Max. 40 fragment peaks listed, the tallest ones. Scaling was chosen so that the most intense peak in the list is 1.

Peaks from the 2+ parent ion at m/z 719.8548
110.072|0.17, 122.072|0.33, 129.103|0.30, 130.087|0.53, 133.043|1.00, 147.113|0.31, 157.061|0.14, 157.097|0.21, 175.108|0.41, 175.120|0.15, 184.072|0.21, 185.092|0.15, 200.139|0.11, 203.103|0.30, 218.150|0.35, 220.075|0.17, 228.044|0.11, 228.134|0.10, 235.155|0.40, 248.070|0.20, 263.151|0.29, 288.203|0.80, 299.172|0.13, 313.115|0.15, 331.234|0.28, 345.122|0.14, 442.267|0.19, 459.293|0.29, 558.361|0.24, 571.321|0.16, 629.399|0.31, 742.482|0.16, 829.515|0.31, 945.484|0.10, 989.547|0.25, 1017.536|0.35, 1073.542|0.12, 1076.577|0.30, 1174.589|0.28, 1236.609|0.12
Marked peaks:
- y1, 147.11
- y2, 218.15
- y3, 331.23
- y4, 459.29
- y5, 558.36
- y6, 629.40
- y7, 742.48
- y8, 829.52
- y9, 989.55
- y10, 1076.58
- y11, 1236.61
- b2, 203.10
- y1-H2O, 129.10
- y1-NH3, 130.09
- y2-H2O, 200.14
- y4-NH3, 442.27
- b2-H2O, 185.09
- b3-H2O, 345.12
- a2, 175.11
- internal C(cam)S-CO, 220.08
- internal VQ, 228.13
- internal C(cam)S, 248.07
- internal AVQ, 299.17
- Imm-C(cam), 133.04
Likeliest peptide: TTC(cam)SC(cam)SLAVQLAK
Probability: 0.99
Theoretical neutral mass: 1437.6956 Da; Precursor error: -0.4 ppm; Share of listed intensity explained: 63%; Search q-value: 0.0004; Observed mass: 1437.695 Da

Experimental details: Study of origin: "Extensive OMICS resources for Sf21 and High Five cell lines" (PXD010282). The study covers Spodoptera frugiperda and Trichoplusia ni. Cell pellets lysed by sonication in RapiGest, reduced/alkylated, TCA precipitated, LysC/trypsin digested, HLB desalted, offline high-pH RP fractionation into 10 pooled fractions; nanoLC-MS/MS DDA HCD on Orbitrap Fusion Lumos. The sample: strain: Sf21; material: cells; extract: tryptic peptides, high pH reversed-phase prefractionated; method: MaxQuant Andromeda peak list, HCD FTMS. The peptides come from proteins digested with trypsin. Where isotope peaks gave a fragment's charge, it was converted to its singly charged m/z.